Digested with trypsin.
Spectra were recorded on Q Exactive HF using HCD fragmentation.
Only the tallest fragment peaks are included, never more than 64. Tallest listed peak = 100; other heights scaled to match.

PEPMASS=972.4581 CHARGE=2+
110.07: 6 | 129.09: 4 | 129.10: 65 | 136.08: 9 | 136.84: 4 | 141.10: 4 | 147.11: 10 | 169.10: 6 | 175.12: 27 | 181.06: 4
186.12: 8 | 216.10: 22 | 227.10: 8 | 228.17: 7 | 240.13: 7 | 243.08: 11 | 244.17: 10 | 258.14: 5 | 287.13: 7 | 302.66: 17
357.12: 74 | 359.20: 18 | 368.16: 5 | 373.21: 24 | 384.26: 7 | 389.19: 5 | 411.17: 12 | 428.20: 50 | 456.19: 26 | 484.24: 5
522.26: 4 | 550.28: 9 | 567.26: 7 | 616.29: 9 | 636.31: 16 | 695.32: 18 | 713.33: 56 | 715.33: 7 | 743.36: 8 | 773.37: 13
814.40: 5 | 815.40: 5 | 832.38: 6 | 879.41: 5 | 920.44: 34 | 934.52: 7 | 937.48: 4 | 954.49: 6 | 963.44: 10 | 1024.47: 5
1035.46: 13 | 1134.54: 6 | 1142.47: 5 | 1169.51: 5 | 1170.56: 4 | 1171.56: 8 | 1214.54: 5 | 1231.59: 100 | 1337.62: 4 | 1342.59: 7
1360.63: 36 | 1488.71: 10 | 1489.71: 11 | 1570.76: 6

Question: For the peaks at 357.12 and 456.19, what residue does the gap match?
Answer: Difference 99.07, in line with valine (V) (residue mass 99.07).

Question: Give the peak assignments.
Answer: 175.12 = y1, 359.20 = y3, 522.26 = y4, 636.31 = y6, 773.37 = y7, 920.44 = y8, 1035.46 = y9, 1134.54 = y10, 1231.59 = y11, 616.29 = y11²⁺, 1360.63 = y12, 1488.71 = y13, 243.08 = b2, 357.12 = b3, 456.19 = b4, 713.33 = b6, 1024.47 = b9, 1171.56 = b10, 1570.76 = y14-NH3, 567.26 = b5-NH3, 695.32 = b6-H2O, 428.20 = a4, 963.44 = precursor-H2O²⁺, 227.10 = int(EP), 228.17 = int(VK), 240.13 = int(KE-H2O), 258.14 = int(KE), 110.07 = H immonium, 136.08 = Y immonium, 1489.71 = y13 13C

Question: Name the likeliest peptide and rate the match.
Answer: (pyro)-QMNVKEPVDFHGGYPSR (prob. 0.99)